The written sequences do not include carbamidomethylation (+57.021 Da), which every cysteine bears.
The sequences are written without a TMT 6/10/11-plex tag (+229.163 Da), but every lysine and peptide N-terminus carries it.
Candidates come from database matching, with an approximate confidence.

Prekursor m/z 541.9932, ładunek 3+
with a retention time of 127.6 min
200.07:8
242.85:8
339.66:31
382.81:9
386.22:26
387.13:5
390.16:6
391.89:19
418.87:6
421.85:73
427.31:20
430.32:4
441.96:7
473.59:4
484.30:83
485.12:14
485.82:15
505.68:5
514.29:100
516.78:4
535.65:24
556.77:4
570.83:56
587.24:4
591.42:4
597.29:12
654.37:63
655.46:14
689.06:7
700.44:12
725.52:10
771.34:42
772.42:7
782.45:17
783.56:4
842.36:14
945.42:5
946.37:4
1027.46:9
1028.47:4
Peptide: LEDLAAQGLPIVR - 99%
Calculated monoisotopic mass: 1622.9558 Da | Mass error: +1.2 ppm | Explained intensity: 82% | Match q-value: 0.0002 | Protein match: Vacuolar protein 8 (PAPYR_4553, A0ABQ8UMI9) | Position in protein: 140-152 | Protein's organism: Paratrimastix pyriformis
Annotation:
200.07:8 (n/a)
242.85:8 (n/a)
339.66:31 (n/a)
382.81:9 (y7-H2O++)
386.22:26 (b5++)
387.13:5 (n/a)
390.16:6 (n/a)
391.89:19 (y7++)
418.87:6 (n/a)
421.85:73 (b6++)
427.31:20 (y8++)
430.32:4 (n/a)
441.96:7 (n/a)
473.59:4 (n/a)
484.30:83 (y4)
485.12:14 (y4 M+1)
485.82:15 (b7++)
505.68:5 (n/a)
514.29:100 (b8++)
516.78:4 (n/a)
535.65:24 (n/a)
556.77:4 (n/a)
570.83:56 (b9++)
587.24:4 (b3)
591.42:4 (n/a)
597.29:12 (y5)
654.37:63 (y6)
655.46:14 (y6 M+1)
689.06:7 (n/a)
700.44:12 (b4)
725.52:10 (b12++)
771.34:42 (b5)
772.42:7 (b5 M+1)
782.45:17 (y7)
783.56:4 (y7 M+1)
842.36:14 (b6)
945.42:5 (n/a)
946.37:4 (n/a)
1027.46:9 (b8)
1028.47:4 (b8 M+1)

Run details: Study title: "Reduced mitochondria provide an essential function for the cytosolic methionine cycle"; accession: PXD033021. Organism: Paratrimastix pyriformis. Sample conditions: material: cells; tmt channels: differential centrifugation subcellular fractions (LOPIT). Digest: trypsin. Fragmentation by CID; spectra measured on Orbitrap Fusion. MS2 resolution: low (0.5 m/z tolerance).